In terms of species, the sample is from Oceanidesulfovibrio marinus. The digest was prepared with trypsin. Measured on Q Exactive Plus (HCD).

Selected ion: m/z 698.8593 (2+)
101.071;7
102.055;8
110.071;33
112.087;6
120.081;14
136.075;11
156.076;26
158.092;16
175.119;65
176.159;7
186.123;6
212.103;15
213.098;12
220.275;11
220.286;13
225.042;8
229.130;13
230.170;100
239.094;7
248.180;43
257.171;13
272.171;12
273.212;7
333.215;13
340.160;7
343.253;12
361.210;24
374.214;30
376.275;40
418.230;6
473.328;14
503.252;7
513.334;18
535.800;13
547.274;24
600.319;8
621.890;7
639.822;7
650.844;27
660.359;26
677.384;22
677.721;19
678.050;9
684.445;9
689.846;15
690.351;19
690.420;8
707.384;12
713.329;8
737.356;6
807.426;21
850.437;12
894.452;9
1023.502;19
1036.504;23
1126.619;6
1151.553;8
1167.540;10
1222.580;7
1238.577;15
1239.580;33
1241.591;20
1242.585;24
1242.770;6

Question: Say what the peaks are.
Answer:
* 175.12 = y1
* 374.21 = y3
* 503.25 = y4
* 737.36 = y6
* 850.44 = y7
* 1036.50 = y9
* 361.21 = b1
* 418.23 = b2
* 547.27 = b3
* 660.36 = b4
* 807.43 = b5
* 894.45 = b6
* 1023.50 = b7
* 1151.55 = b8
* 158.09 = y1-NH3
* 229.13 = y2-NH3
* 333.22 = a1
* 689.85 = precursor-H2O++
* 690.35 = precursor-NH3++
* 101.07 = immonium Q
* 102.06 = immonium E
* 112.09 = immonium R-NH3
* 120.08 = immonium F
* 230.17 = intact tag

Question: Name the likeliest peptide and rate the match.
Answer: (+229.16)-MGELFSEQAR [0.99]

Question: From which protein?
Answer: Leucine-binding protein domain-containing protein (DQK91_20595, A0A6P1ZBK3), residues 426 to 435.

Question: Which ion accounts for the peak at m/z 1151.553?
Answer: The signal at m/z 1151.553 is annotated b8: the first 8 residues (MGELFSEQ), charge 1+.

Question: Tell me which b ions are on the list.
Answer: b1, b2, b3, b4, b5, b6, b7 and b8.